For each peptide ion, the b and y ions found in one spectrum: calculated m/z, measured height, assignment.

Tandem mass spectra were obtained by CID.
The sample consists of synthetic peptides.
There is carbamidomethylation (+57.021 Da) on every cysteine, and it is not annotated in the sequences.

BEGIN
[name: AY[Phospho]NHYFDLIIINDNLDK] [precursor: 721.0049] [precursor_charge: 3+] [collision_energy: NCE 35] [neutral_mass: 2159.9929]
665.797 / 100 "b10++"
831.421 / 97 "y7+"
609.255 / 83 "b9++"
944.505 / 74 "y8+"
1217.503 / 37 "b9+"
950.438 / 29 "b15++"
1104.419 / 26 "b8+"
472.756 / 22 "y8++"
604.294 / 19 "y5+"
489.267 / 14 "y4+"
529.298 / 14 "y9++"
552.713 / 14 "b8++"
779.361 / 12 "b12++"
1007.951 / 12 "b16++"
1330.587 / 12 "b10+"
416.214 / 10 "y7++"
876.308 / 8 "b6+"
991.335 / 8 "b7+"
585.840 / 7 "y10++"
893.895 / 7 "b14++"
262.140 / 6 "y2+"
375.224 / 6 "y3+"
923.970 / 6 "y15++"
1057.589 / 6 "y9+"
643.354 / 5 "y11++"
729.239 / 5 "b5+"
429.117 / 4 "b3+"
496.171 / 4 "b7++"
836.874 / 4 "b13++"
315.074 / 3 "b2+"
566.176 / 3 "b4+"
798.419 / 3 "y13++"
359.672 / 2 "y6++"
1045.485 / 2 "y16++"
245.137 / 1 "y4++"
283.592 / 1 "b4++"
1285.700 / 1 "y11+"
1443.671 / 1 "b11+"
END

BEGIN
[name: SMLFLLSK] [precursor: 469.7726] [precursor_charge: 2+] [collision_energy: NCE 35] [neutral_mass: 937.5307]
720.465 / 100 "y6+"
607.381 / 35 "y5+"
219.080 / 33 "b2+"
460.313 / 18 "y4+"
332.164 / 13 "b3+"
234.145 / 6 "y2+"
705.400 / 6 "b6+"
347.229 / 5 "y3+"
360.736 / 4 "y6++"
426.257 / 3 "y7++"
592.316 / 3 "b5+"
479.232 / 2 "b4+"
792.432 / 2 "b7+"
147.113 / 1 "y1+"
END

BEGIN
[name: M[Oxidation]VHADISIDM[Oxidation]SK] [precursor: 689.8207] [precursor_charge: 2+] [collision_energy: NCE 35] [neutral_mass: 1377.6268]
566.769 / 100 "y10++"
995.471 / 32 "y9+"
924.434 / 26 "y8+"
809.407 / 18 "y7+"
998.461 / 18 "b9+"
570.234 / 15 "b5+"
1132.530 / 15 "y10+"
381.180 / 12 "y3+"
384.170 / 12 "b3+"
496.207 / 12 "y4+"
455.207 / 6 "b4+"
609.291 / 6 "y5+"
683.318 / 6 "b6+"
696.323 / 6 "y6+"
616.768 / 3 "b11++"
770.350 / 3 "b7+"
883.434 / 3 "b8+"
END

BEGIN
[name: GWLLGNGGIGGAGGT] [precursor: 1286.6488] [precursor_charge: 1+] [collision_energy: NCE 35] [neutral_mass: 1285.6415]
817.380 / 100 "y11+"
930.464 / 82 "y12+"
1043.548 / 72 "y13+"
1053.548 / 62 "b12+"
1167.591 / 53 "b14+"
646.315 / 50 "y9+"
868.468 / 39 "b9+"
1110.569 / 25 "b13+"
760.358 / 21 "y10+"
589.294 / 18 "y8+"
925.489 / 14 "b10+"
982.510 / 14 "b11+"
755.383 / 11 "b8+"
532.273 / 10 "y7+"
698.362 / 8 "b7+"
527.298 / 7 "b5+"
641.341 / 7 "b6+"
419.188 / 6 "y6+"
470.276 / 6 "b4+"
1229.627 / 1 "y14+"
END

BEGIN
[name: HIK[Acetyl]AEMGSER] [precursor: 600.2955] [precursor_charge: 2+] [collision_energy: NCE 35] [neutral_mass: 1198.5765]
949.441 / 100 "y8+"
779.335 / 38 "y7+"
251.150 / 22 "b2+"
579.255 / 15 "y5+"
1062.525 / 15 "y9+"
531.766 / 14 "y9++"
708.298 / 11 "y6+"
621.336 / 6 "b5+"
421.256 / 5 "b3+"
448.215 / 5 "y4+"
492.293 / 5 "b4+"
1025.472 / 4 "b9+"
752.376 / 3 "b6+"
475.224 / 2 "y8++"
896.429 / 2 "b8+"
175.119 / 1 "y1+"
391.194 / 1 "y3+"
809.397 / 1 "b7+"
END

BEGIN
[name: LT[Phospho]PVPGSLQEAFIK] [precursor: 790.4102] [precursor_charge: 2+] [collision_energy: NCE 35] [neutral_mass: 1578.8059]
1089.594 / 100 "y10+"
545.301 / 26 "y10++"
643.361 / 25 "y12++"
491.227 / 21 "b4+"
1285.715 / 6 "y12+"
733.868 / 5 "y13++"
732.333 / 4 "b7+"
407.265 / 3 "y3+"
735.404 / 3 "y6+"
848.488 / 3 "y7+"
295.105 / 2 "b2+"
607.345 / 2 "y5+"
935.520 / 2 "y8+"
478.302 / 1 "y4+"
645.301 / 1 "b6+"
992.541 / 1 "y9+"
1173.555 / 1 "b11+"
1433.708 / 1 "b13+"
END

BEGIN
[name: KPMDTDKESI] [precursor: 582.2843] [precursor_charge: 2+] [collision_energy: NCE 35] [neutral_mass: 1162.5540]
573.270 / 100 "b5+"
516.737 / 40 "b9++"
1035.466 / 32 "y9+"
518.237 / 25 "y9++"
473.221 / 24 "b8++"
816.392 / 19 "b7+"
807.373 / 18 "y7+"
472.222 / 17 "b4+"
692.346 / 16 "y6+"
688.297 / 15 "b6+"
476.271 / 13 "y4+"
938.414 / 12 "y8+"
945.435 / 11 "b8+"
219.134 / 9 "y2+"
226.155 / 6 "b2+"
357.195 / 4 "b3+"
591.298 / 4 "y5+"
344.652 / 3 "b6++"
408.700 / 3 "b7++"
348.177 / 2 "y3+"
469.710 / 2 "y8++"
END

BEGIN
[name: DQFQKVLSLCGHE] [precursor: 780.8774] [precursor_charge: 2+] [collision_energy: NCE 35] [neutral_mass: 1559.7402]
707.351 / 100 "b12++"
702.288 / 74 "y6+"
815.372 / 59 "y7+"
914.440 / 54 "y8+"
723.364 / 42 "y12++"
859.467 / 36 "b7+"
1042.535 / 33 "y9+"
746.383 / 32 "b6+"
502.171 / 29 "y4+"
659.335 / 27 "y11++"
615.255 / 23 "y5+"
244.093 / 12 "b2+"
1059.583 / 11 "b9+"
1170.594 / 10 "y10+"
1317.662 / 10 "y11+"
285.119 / 8 "y2+"
391.161 / 8 "b3+"
519.220 / 8 "b4+"
946.499 / 8 "b8+"
1219.614 / 8 "b10+"
647.315 / 7 "b5+"
1276.635 / 7 "b11+"
342.141 / 6 "y3+"
585.800 / 5 "y10++"
373.695 / 4 "b6++"
521.771 / 3 "y9++"
408.189 / 2 "y7++"
457.724 / 2 "y8++"
530.295 / 2 "b9++"
610.311 / 2 "b10++"
END